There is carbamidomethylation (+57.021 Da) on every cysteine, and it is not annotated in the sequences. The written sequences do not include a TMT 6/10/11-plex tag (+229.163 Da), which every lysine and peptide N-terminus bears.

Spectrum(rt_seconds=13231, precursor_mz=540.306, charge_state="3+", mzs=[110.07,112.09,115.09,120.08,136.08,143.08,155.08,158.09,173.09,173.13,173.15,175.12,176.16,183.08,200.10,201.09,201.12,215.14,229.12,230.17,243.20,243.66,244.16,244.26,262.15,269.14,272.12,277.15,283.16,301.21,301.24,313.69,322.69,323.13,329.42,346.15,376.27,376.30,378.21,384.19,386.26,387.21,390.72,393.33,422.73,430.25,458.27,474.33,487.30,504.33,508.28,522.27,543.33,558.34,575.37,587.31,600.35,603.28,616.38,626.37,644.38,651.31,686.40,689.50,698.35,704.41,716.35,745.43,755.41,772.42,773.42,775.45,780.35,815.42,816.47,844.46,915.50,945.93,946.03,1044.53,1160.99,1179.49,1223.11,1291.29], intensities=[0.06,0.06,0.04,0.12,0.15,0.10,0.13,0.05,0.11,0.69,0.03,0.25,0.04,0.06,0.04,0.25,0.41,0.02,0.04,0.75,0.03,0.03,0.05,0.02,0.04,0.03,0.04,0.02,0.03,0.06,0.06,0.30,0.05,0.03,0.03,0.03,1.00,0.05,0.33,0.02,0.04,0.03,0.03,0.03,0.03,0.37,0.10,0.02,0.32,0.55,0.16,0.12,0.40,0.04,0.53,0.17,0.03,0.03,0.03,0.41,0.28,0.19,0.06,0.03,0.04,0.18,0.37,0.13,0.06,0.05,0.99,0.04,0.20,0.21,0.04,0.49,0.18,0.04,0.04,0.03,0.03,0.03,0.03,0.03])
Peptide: AELTEAAEAQK [0.99]
Theoretical neutral mass: 1617.8979 Da; Intensity explained: 60%; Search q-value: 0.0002; From protein: Uncharacterized protein (CHLRE_18g749797v5, A0A2K3CNK3); Location: 1154-1164; Observed mass: 1617.896 Da
Explained peaks: 376.27 (y1), 773.42 (b5), 230.17 (whole tag), 504.33 (y2), 575.37 (y3), 844.46 (b6), 626.37 (b4-18), 543.33 (b3), 430.25 (b2), 487.30 (y2-17), 644.38 (b4), 201.09 (EA internal), 704.41 (y4), 915.50 (b7), 745.43 (a5), 173.09 (EA-28 internal), 143.08 (AA internal), 755.41 (b5-18), 301.21 (b1), 183.08 (EA-18 internal), 686.40 (y4-18), 244.16 (y2-17(2+)), 115.09 (AA-28 internal), 272.12 (EAA internal), 200.10 (AQ internal), 816.47 (a6), 558.34 (y3-17), 775.45 (y5), 616.38 (a4), 1044.53 (b8), 215.14 (LT internal)

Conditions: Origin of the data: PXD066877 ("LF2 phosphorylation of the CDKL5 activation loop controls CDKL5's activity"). In terms of species, the sample is from Chlamydomonas reinhardtii. Flagella proteins separated by SDS-PAGE, in-gel trypsin digestion, TMT 6-plex labelling, high-pH reversed-phase fractionation (8 fractions) or Fe-NTA phosphopeptide enrichment; nanoLC C18 on Q Exactive Plus or Orbitrap Fusion. Recorded for this sample: method: TMT 6-plex, Q Exactive Plus. The digestion used trypsin. Fragmentation was done with HCD.